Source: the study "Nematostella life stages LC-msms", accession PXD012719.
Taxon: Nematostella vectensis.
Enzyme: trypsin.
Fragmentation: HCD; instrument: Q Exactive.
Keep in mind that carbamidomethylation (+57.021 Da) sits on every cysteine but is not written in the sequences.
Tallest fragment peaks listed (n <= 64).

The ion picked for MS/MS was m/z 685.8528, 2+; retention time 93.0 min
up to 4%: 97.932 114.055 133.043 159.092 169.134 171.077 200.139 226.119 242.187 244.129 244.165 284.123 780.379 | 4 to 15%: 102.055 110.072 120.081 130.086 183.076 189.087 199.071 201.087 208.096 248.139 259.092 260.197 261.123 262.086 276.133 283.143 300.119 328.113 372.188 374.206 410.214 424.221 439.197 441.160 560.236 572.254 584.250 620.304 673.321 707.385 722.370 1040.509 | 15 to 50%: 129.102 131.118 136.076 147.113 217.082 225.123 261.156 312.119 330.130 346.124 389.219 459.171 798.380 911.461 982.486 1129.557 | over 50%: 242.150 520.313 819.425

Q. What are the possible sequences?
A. IQFYPSDPYLK
Probability correct: 99%
Lower-ranked matches: none found

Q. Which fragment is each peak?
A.
| m/z | ion |
|---|---|
| 120.081 | imm F |
| 129.102 | y1-H2O |
| 130.086 | y1-NH3 |
| 136.076 | imm Y |
| 147.113 | y1 |
| 225.123 | b2-NH3 |
| 242.150 | b2 |
| 242.187 | y2-H2O |
| 248.139 | internal QF-CO |
| 260.197 | y2 |
| 261.123 | internal YP |
| 276.133 | internal QF |
| 300.119 | internal PSD |
| 372.188 | b3-NH3 |
| 374.206 | internal PYL |
| 389.219 | b3 |
| 410.214 | y7++ |
| 439.197 | internal QFY |
| 520.313 | y4 |
| 560.236 | internal PSDPY |
| 620.304 | y10-H2O++ |
| 673.321 | internal PSDPYL |
| 722.370 | y6 |
| 819.425 | y7 |
| 982.486 | y8 |
| 1129.557 | y9 |

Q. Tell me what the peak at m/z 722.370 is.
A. m/z 722.370 is y6: the last 6 residues (SDPYLK), charge 1+.

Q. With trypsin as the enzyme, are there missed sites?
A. Zero.

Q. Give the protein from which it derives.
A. Glutathione S-transferase omega (NEMVEDRAFT_v1g202412, A7RUN2), residues 97 to 107.

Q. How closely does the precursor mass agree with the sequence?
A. theoretical_mz=685.8532; error=-0.6 ppm.